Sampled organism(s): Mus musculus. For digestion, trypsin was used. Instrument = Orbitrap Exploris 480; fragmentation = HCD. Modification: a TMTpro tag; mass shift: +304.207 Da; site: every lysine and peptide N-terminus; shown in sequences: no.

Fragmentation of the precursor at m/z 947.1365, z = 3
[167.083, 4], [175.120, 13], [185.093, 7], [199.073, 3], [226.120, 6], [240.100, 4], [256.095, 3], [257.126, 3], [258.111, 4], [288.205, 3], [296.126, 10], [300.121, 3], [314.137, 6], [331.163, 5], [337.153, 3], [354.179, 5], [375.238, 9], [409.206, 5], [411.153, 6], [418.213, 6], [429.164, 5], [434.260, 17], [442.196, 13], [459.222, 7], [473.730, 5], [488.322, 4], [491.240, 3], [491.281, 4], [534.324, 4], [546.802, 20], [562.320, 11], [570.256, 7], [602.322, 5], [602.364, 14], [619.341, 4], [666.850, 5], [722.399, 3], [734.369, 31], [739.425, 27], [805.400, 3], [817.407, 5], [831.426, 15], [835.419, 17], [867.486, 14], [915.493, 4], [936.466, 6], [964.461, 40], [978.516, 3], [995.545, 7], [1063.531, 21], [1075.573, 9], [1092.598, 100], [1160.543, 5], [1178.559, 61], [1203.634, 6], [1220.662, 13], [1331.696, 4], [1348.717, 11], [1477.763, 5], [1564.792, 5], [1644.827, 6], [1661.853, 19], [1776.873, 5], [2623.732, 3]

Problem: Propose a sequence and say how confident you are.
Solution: EGAGDTEVDPSEQQPQQHNLSLR (prob. 99%)

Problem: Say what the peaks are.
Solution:
y1 +R: 175.120
y2 +L: 288.205
y3 +S: 375.238
y4 +L: 488.322
y5 +N: 602.364
y6 +H: 739.425
y7 +Q: 867.486
y8 +Q: 995.545
y9 +P: 1092.598
y9^2: 546.802
y10 +Q: 1220.662
y11 +Q: 1348.717
y12 +E: 1477.763
y13 +S: 1564.792
y14 +P: 1661.853
y14^2: 831.426
y15 +D: 1776.873
b1 +E: 434.260
b2 +G: 491.281
b3 +A: 562.320
b4 +G: 619.341
b5 +D: 734.369
b6 +T: 835.419
b7 +E: 964.461
b8 +V: 1063.531
b9 +D: 1178.559
y6-17: 722.399
y8-17: 978.516
y9-17: 1075.573
y10-17: 1203.634
y10-17^2: 602.322
y11-17: 1331.696
y14-17: 1644.827
b6-18: 817.407
b9-18: 1160.543
a3: 534.324
a7: 936.466
internal PS-18: 167.083
internal PS: 185.093
internal QP: 226.120
internal EQ-18: 240.100
internal QQ: 257.126
internal EQ: 258.111
internal PSE-18: 296.126
internal DPS: 300.121
internal PSE: 314.137
internal QQP: 354.179
internal DPSE: 429.164
internal PSEQ: 442.196
internal PQQH: 491.240
internal PSEQQ: 570.256

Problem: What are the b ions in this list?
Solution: b1, b2, b3, b4, b5, b6, b7, b8 and b9.

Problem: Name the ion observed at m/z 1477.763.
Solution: The annotation at m/z 1477.763 is y12, which stands for the last 12 residues (EQQPQQHNLSLR), charge 1+.